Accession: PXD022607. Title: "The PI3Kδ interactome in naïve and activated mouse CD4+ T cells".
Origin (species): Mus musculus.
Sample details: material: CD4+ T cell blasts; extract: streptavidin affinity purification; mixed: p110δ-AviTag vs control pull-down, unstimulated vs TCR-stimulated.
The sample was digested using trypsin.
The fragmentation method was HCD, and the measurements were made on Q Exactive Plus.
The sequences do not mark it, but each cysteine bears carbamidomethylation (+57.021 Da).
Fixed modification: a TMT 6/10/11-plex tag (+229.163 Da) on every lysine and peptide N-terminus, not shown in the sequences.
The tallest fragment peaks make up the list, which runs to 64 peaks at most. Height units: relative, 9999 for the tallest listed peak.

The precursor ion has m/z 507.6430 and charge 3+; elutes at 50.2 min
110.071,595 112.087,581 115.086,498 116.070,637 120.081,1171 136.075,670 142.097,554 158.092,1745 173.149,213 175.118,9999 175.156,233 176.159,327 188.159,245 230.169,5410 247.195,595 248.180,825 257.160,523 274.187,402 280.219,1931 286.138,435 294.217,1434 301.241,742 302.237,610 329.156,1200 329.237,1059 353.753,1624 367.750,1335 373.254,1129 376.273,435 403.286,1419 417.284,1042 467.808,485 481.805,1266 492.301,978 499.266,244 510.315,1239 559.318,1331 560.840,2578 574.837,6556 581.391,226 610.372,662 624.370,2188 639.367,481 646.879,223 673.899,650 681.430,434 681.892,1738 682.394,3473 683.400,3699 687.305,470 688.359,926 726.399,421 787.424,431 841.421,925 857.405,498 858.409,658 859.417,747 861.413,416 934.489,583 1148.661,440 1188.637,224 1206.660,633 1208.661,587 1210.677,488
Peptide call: KFVEGEVVR
Assignment confidence: near certain
Modified residues: only the fixed ones; Chemical formula: C64[13C]8H119N15[15N]2O18; Monoisotopic mass: 1519.9128 Da; Share of listed intensity explained: 53%; Backbone bonds with an ion: 8 of 8; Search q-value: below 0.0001; From protein: Delta(14)-sterol reductase LBR (Lbr, Q3U9G9); Position in protein: 5-13; Protein's organism: Mus musculus; Neutral mass: 1519.907 Da
Assigned peaks:
175.12 y1
574.84 b6²⁺
230.17 intact tag
624.37 b7²⁺
158.09 y1-NH3
294.22 b1²⁺
367.75 b2²⁺
559.32 y5
481.81 b4²⁺
510.32 b5²⁺
120.08 Imm-F
373.25 y3
417.28 b3²⁺
688.36 y6
673.90 b8²⁺
934.49 y8
112.09 Imm-R-NH3
257.16 y2-NH3
1148.66 b6
286.14 VEG internal
787.42 y7
274.19 y2